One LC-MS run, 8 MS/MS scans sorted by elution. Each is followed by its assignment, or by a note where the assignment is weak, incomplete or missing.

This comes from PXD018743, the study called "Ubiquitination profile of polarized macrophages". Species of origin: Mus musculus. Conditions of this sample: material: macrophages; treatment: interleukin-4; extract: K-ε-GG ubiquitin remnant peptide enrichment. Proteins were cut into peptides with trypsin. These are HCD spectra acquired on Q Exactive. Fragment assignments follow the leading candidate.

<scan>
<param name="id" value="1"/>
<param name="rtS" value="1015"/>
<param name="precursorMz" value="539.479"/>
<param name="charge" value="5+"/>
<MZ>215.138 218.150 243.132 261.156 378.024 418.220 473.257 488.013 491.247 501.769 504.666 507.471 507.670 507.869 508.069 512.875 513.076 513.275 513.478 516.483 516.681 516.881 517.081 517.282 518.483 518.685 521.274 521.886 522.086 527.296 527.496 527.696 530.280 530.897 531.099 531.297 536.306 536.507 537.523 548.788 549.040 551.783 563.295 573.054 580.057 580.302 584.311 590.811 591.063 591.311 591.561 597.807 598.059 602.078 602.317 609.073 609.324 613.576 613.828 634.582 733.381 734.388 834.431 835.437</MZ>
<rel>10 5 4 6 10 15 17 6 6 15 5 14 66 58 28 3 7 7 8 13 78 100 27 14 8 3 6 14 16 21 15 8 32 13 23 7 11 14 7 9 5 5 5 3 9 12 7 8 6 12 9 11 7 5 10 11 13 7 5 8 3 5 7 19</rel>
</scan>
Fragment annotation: nothing assigned
Top hit: no peptide assigned

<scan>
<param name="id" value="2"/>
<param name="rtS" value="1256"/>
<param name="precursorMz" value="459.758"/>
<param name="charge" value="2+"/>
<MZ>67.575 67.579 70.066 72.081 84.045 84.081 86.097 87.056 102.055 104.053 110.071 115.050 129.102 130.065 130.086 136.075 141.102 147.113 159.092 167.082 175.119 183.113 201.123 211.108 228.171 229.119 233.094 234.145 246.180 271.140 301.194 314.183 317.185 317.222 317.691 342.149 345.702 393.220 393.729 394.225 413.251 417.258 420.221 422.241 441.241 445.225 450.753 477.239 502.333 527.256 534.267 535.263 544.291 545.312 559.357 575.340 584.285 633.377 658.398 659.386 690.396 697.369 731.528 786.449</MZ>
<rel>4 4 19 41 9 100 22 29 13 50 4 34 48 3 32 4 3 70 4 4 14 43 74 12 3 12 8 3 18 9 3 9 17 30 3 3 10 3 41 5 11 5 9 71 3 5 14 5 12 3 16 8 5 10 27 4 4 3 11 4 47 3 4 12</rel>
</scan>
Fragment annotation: 147.113 (y1 +K); 246.180 (y2 +V); 317.222 (y3 +A); 559.357 (y4 +K[GG]); 690.396 (y5 +M); 345.702 (y5^2+); 229.119 (b2 +EV); 129.102 (y1-H2O); 130.086 (y1-NH3); 228.171 (y2-H2O); 211.108 (b2-H2O); 342.149 (b3-H2O); 584.285 (b4-H2O); 102.055 (a1); 201.123 (a2); 450.753 (precursor-H2O^2+); 314.183 (int K[GG]A); 413.251 (int K[GG]AV); 445.225 (int MK[GG]A); 544.291 (int VMK[GG]A); 72.081 (immonium V); 84.045 (immonium E-H2O); 84.081 (immonium K-NH3); 104.053 (immonium M)
Top hit: EVMK[GG]AVK [90%]
Chemical formula: C39H71N11O12S; Monoisotopic mass: 917.5004 Da; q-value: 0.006

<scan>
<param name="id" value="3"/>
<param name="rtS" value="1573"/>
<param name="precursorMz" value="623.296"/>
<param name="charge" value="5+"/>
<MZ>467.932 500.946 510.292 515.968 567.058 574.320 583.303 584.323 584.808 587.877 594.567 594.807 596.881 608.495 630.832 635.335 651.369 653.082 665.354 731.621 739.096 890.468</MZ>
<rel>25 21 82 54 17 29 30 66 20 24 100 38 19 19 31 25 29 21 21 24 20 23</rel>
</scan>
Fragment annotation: nothing assigned
Top hit: unidentified

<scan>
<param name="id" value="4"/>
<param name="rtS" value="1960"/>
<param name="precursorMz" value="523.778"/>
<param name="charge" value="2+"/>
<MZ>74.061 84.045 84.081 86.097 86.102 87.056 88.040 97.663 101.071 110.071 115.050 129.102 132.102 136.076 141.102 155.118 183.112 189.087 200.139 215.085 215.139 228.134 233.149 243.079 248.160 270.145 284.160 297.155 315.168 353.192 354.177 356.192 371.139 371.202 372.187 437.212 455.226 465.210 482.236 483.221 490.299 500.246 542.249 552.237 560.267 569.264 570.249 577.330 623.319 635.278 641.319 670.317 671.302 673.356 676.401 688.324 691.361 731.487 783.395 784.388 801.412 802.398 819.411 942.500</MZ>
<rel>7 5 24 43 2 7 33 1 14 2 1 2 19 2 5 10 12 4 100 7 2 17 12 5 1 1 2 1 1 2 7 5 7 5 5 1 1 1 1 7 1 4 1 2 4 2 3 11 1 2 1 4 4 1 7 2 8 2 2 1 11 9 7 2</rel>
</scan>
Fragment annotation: 248.160 (y2 +TK); 691.361 (y7); 819.411 (y8 +Q); 228.134 (b3 +GAV); 356.192 (b4 +Q); 129.102 (y1-H2O); 673.356 (y7-H2O); 801.412 (y8-H2O); 802.398 (y8-NH3); 101.071 (a2); 200.139 (a3); 87.056 (int GG-CO); 115.050 (int GG); 74.061 (immonium T); 84.045 (immonium Q-NH3); 84.081 (immonium K-NH3); 86.097 (immonium L/I); 88.040 (immonium D)
Top hit: GAVQGGLDTTK [45%]

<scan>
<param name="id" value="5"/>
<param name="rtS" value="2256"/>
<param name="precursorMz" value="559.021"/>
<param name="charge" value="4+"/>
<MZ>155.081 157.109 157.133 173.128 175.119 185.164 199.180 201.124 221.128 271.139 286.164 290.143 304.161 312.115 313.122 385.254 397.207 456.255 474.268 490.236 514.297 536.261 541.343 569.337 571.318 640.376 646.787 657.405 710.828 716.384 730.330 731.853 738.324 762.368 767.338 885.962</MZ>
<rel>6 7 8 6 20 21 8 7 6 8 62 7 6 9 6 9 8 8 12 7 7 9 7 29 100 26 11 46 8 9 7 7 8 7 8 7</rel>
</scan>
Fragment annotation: nothing assigned
Top hit: no confident match

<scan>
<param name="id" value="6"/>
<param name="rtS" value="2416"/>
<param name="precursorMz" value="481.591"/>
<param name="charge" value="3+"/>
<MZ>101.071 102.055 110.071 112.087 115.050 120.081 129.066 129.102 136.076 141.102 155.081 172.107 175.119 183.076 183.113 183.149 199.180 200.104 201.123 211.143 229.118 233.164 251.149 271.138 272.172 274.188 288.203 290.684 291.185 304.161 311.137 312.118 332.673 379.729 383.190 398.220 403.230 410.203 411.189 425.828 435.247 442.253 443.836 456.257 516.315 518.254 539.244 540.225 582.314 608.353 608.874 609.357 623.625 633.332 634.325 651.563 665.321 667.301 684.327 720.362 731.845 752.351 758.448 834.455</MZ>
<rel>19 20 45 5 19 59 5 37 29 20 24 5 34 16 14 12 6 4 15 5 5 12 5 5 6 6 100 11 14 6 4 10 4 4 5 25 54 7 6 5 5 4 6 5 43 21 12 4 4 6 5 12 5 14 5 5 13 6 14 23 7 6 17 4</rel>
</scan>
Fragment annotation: 175.119 (y1 +R); 288.203 (y2 +L); 403.230 (y3 +D); 516.315 (y4 +I); 758.448 (y5 +K[GG]); 379.729 (y5^2+); 200.104 (b2 +QA); 435.247 (y6-NH3^2+); 183.076 (b2-NH3); 311.137 (b3-H2O); 312.118 (b3-NH3); 410.203 (b4-H2O); 411.189 (b4-NH3); 539.244 (b5-H2O); 540.225 (b5-NH3); 667.301 (b6-H2O); 101.071 (a1); 172.107 (a2); 102.055 (immonium E); 112.087 (immonium R-NH3)
Top hit: QAEVEQK[GG]IDLR [98%]
Chemical formula: C60H103N19O22; Monoisotopic mass: 1441.7525 Da; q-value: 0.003; From protein: Catechol O-methyltransferase domain-containing protein 1 (Comtd1, Q8BIG7)

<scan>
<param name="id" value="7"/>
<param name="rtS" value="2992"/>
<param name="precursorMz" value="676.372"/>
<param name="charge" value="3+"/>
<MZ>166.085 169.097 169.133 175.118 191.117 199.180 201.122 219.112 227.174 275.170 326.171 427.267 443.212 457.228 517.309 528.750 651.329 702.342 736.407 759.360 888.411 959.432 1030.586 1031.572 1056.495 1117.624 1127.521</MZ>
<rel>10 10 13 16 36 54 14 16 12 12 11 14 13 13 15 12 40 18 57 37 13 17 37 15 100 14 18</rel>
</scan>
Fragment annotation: 275.170 (y3 +AGK); 517.309 (y4 +K[GG]); 1030.586 (y9); 1117.624 (y10 +S); 736.407 (y14^2+); 227.174 (b2 +IL); 457.228 (b4 +DD); 199.180 (a2); 427.267 (int LK[GG]A); 443.212 (int LDDV)
Top hit: ILDDVPVGTSPTTTLK[GG]AGK [90%]
Chemical formula: C88H151N23O31; Monoisotopic mass: 2026.0946 Da; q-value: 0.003; From protein: Protein RRP5 homolog (Pdcd11, Q6NS46)

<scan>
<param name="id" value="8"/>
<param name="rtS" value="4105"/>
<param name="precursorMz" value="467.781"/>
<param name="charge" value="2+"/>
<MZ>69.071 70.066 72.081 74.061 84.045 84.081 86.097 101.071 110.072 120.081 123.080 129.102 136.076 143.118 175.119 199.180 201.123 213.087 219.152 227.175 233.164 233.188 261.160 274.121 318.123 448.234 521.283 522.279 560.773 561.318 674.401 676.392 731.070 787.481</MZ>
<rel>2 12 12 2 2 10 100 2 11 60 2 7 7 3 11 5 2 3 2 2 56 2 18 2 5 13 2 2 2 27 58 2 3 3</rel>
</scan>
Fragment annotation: 175.119 (y1 +R); 448.234 (y3 +LC[Carbamidomethyl]); 561.318 (y4 +L); 674.401 (y5 +I); 787.481 (y6 +I); 261.160 (b2 +FI); 318.123 (y2-NH3); 233.164 (a2); 199.180 (int II-CO); 227.175 (int II); 274.121 (int LC[Carbamidomethyl]); 86.097 (immonium L/I); 120.081 (immonium F)
Top hit: FIILLC[Carbamidomethyl]R [45%]; or LFIILC[Carbamidomethyl]R [40%]
The fragments do not clearly separate these candidates.